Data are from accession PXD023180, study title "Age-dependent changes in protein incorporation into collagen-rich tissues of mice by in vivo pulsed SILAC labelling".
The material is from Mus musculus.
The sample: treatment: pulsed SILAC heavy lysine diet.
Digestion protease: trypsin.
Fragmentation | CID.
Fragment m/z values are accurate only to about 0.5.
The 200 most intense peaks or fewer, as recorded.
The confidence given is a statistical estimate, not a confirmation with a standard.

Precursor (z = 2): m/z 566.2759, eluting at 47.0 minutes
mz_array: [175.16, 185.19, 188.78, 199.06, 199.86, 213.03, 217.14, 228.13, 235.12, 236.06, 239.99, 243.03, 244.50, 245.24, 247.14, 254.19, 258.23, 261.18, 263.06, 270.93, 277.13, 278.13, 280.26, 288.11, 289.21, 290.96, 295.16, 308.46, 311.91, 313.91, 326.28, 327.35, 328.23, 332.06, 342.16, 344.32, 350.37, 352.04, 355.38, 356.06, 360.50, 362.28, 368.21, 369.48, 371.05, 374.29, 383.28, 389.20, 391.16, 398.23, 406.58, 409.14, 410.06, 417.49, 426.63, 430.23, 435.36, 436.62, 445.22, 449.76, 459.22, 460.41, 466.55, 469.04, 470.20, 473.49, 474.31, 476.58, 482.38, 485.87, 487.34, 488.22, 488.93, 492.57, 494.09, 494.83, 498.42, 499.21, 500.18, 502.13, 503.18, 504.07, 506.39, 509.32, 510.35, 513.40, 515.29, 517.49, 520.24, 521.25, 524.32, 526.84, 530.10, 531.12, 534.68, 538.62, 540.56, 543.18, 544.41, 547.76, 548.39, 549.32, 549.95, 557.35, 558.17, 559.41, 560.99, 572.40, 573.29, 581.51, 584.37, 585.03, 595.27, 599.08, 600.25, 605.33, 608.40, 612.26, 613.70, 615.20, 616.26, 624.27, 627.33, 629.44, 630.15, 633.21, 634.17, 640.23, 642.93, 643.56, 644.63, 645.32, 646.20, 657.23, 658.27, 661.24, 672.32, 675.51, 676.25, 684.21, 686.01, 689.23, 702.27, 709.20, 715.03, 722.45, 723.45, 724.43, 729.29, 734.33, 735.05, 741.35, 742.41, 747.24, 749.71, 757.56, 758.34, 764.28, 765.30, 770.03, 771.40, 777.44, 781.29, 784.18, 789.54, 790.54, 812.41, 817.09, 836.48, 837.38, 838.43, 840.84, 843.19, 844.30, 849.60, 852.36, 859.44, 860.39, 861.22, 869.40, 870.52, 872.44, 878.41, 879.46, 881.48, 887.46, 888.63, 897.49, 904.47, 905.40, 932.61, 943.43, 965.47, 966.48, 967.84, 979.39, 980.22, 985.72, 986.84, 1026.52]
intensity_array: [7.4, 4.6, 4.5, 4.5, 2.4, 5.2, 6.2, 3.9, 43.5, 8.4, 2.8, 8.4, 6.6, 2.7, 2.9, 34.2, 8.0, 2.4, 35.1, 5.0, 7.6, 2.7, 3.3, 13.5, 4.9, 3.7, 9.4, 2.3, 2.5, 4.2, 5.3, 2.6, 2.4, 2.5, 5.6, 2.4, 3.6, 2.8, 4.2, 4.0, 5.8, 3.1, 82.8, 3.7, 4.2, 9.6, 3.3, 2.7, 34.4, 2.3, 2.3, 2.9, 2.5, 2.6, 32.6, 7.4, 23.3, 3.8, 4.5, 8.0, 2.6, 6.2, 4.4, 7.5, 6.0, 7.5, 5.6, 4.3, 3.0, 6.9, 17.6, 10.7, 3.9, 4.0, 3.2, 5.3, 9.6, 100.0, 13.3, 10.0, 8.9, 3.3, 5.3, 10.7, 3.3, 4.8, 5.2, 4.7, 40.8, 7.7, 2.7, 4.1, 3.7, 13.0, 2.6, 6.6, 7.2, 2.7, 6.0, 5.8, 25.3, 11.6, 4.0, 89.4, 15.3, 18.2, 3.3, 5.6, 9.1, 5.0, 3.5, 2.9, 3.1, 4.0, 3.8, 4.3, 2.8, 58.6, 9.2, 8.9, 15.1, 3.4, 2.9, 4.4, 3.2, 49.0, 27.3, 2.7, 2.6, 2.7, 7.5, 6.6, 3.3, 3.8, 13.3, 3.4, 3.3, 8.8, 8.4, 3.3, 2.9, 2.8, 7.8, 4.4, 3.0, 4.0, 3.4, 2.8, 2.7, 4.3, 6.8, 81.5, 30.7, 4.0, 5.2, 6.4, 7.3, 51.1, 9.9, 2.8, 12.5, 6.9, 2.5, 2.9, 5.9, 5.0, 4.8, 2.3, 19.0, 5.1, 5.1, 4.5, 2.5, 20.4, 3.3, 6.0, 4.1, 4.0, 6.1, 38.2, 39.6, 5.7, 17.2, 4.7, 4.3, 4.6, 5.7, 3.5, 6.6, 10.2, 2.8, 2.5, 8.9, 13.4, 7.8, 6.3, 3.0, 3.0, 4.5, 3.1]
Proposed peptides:
1) DFQELMNTK[Label:13C(6)]	0.99
PTMs: a heavy SILAC label on K9; Formula: C42[13C]6H76N12O17S; Calculated monoisotopic mass: 1130.5373 Da; Mass error: -0.1 ppm; Matched intensity: 46%; Backbone bonds with an ion: 7 of 8; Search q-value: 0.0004; Protein match: Keratin, type II cytoskeletal 1 (Krt1, P04104); Taxon: Mus musculus; Precursor neutral mass: 1130.537 Da; Residues whose order the peaks leave open: D1-F2
Peak labels: 235.12 is a2; 254.19 is y2; 263.06 is b2; 368.21 is y3; 391.16 is b3; 435.36 is y7^2+; 499.21 is y4; 500.18 is y4 iso1; 502.13 is b4-H2O; 520.24 is b4; 521.25 is b4 iso1; 557.35 is precursor-H2O^2+; 612.26 is y5; 615.20 is b5-H2O; 616.26 is b5-NH3; 633.21 is b5; 741.35 is y6; 742.41 is y6 iso1; 747.24 is b6-NH3; 764.28 is b6; 765.30 is b6 iso1; 869.40 is y7; 878.41 is b7; 879.46 is b7 iso1; 979.39 is b8; 980.22 is b8 iso1